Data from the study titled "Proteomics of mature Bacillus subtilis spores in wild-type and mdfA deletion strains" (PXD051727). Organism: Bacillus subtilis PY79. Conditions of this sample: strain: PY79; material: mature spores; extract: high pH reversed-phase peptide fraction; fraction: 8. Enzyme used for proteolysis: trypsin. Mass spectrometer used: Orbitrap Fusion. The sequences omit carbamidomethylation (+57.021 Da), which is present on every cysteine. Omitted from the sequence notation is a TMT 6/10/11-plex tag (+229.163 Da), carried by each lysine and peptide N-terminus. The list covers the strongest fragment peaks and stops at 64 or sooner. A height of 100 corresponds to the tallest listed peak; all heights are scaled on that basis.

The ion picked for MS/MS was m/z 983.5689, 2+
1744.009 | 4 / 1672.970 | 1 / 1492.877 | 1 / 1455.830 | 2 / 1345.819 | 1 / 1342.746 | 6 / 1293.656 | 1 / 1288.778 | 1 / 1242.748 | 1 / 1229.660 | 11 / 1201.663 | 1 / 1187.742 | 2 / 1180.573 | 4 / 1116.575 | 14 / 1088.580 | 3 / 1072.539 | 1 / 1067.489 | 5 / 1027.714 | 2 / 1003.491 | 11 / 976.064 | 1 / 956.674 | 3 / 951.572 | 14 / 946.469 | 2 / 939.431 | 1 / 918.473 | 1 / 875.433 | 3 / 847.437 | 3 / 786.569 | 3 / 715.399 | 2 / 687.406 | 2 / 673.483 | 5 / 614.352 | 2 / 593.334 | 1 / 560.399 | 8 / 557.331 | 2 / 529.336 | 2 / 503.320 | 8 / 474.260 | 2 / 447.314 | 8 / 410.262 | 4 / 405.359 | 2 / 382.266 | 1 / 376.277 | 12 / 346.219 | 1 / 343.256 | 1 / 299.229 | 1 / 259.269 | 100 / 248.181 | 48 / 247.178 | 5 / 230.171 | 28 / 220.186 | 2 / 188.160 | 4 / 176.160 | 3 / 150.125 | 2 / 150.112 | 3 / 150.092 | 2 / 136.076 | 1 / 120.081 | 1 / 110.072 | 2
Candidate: PM[Oxidation]FGTCAGLIILAK - 0.95
Error: +1.8 ppm; Bond coverage: 11 of 13; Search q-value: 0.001; Protein: Pyridoxal 5'-phosphate synthase subunit PdxT (pdxT, P37528); Protein's organism: Bacillus subtilis; Observed mass: 1965.123 Da; Order not fixed by the main ion series: P1-M2, G4-T5
Peak annotations: 376.277 = y1 +K, 447.314 = y2 +A, 560.399 = y3 +L, 673.483 = y4 +I, 786.569 = y5 +I, 956.674 = y7 +GL, 1027.714 = y8 +A, 1187.742 = y9 +C, 1345.819 = y11 +GT, 1492.877 = y12 +F, 474.260 = b2 +PM[Oxidation], 939.431 = b6, 1067.489 = b8 +AG, 1180.573 = b9 +L, 1293.656 = b10 +I, 410.262 = b2-CH4SO, 557.331 = b3-CH4SO, 614.352 = b4-CH4SO, 715.399 = b5-CH4SO, 875.433 = b6-CH4SO, 946.469 = b7-CH4SO, 1003.491 = b8-CH4SO, 1116.575 = b9-CH4SO, 1229.660 = b10-CH4SO, 1342.746 = b11-CH4SO, 1455.830 = b12-CH4SO, 299.229 = a1, 593.334 = a3, 951.572 = precursor-CH4SO^2, 120.081 = imm. F, 230.171 = tag ion